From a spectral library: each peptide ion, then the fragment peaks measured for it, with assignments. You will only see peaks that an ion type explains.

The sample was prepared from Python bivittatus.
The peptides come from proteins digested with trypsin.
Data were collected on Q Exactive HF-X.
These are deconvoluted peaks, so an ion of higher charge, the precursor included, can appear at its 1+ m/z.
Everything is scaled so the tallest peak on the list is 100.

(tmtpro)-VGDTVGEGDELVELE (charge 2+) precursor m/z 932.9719
145.061 1 internal-GD-CO
148.060 24 y1
159.076 1 internal-GE-CO
173.056 7 internal-GD
185.165 5 internal-LV-CO
187.071 14 internal-GE
201.123 4 internal-TV
213.160 5 internal-LV
229.118 11 internal-VE
243.134 9 y2-H2O
244.093 3 internal-GEG
245.077 8 internal-DE
261.144 20 y2
284.088 5 internal-EGD-H2O
286.140 1 internal-VGE
302.098 18 internal-EGD
305.214 5 tag ion
324.192 2 internal-ELV-H2O
342.202 5 internal-ELV
358.161 3 internal-DEL
359.120 23 internal-GEGD
372.177 3 y3-H2O
376.288 3 a1
390.187 2 y3
404.283 17 b1
415.182 3 internal-GDEL
431.141 3 internal-EGDE
461.304 3 b2
576.331 23 b3
659.369 6 b4-H2O
677.379 31 b4
748.452 8 a5
758.437 18 b5-H2O
776.447 100 b5
833.469 37 b6
944.500 1 b7-H2O
962.511 19 b7
1019.533 18 b8
1116.549 9 b9-H2O
1134.559 24 b9
1235.609 5 a10
1245.591 14 b10-H2O
1263.602 61 b10
1348.691 3 a11
1358.676 4 b11-H2O
1376.686 21 b11
Estimated confidence: 99%

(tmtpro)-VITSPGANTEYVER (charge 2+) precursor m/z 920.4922
136.075 4 immonium Y
158.092 3 y1-NH3
175.119 37 y1
287.135 4 y2-NH3
304.161 4 y2
305.214 22 tag ion
340.161 4 internal-PGAN
376.287 36 a1
404.283 100 b1
489.371 4 a2
517.367 39 b2
566.293 23 y4
570.252 3 internal-PGANTE
600.404 4 b3-H2O
618.414 24 b3
677.451 4 a4
687.436 10 b4-H2O
695.336 3 y5
705.446 28 b4
859.521 4 b6
893.400 3 y7-NH3
930.558 7 b7
1038.482 5 y9
1044.599 4 b8
1118.510 4 y10-NH3
1127.636 6 b9-H2O
1135.536 47 y10
1145.648 6 b9
1256.677 5 b10-H2O
1274.690 7 b10
Estimated confidence: 99%

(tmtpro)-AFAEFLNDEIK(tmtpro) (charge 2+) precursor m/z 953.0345
120.081 20 immonium F
201.087 2 internal-AE
305.214 38 tag ion
348.155 3 internal-FAE
348.257 15 a1
376.252 58 b1
451.320 100 y1
495.325 5 a2
523.320 33 b2
564.404 32 y2
566.364 6 a3
594.358 27 b3
675.438 9 y3-H2O
693.447 33 y3
695.406 7 a4
723.399 55 b4
808.474 15 y4
842.473 11 a5
870.468 21 b5
905.490 7 y5-NH3
922.517 28 y5
983.554 29 b6
1035.600 20 y6
1182.670 20 y7
1212.622 38 b8
1311.720 8 y8
1324.648 3 b9-NH3
1382.739 2 y9
1454.749 20 b10
Estimated confidence: 99%

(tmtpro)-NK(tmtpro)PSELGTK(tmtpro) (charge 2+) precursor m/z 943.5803
305.214 32 tag ion
419.257 21 b1
451.320 35 y1
552.368 12 y2
609.389 39 y3
722.474 26 y4
823.564 26 a2
851.560 92 b2
1035.598 100 y7
1164.686 43 b5
1277.773 40 b6
1334.793 11 b7
Estimated confidence: 99%

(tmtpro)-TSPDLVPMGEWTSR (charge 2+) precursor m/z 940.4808
112.087 1 immonium R-NH3
159.092 2 immonium W
175.119 6 y1
262.151 2 y2
286.122 1 internal-PMG
305.214 8 tag ion
363.198 2 y3
378.267 3 a1
406.262 14 b1
415.165 3 internal-PMGE
465.299 3 a2
475.284 2 b2-H2O
493.294 11 b2
532.251 1 y4-NH3
549.278 10 y4
601.244 1 internal-PMGEW
702.292 1 internal-PMGEWT
705.374 17 b4
735.343 2 y6
790.464 1 a5
818.459 12 b5
866.381 1 y7
889.531 3 a6
899.511 1 b6-H2O
917.526 19 b6
946.409 5 y8-NH3
963.435 29 y8
1062.504 6 y9
1175.588 33 y10
1273.588 1 y11-NH3
1290.615 2 y11
1331.682 2 b10
1387.667 15 y12
1474.699 12 y13
1879.952 100 parent
Estimated confidence: 99%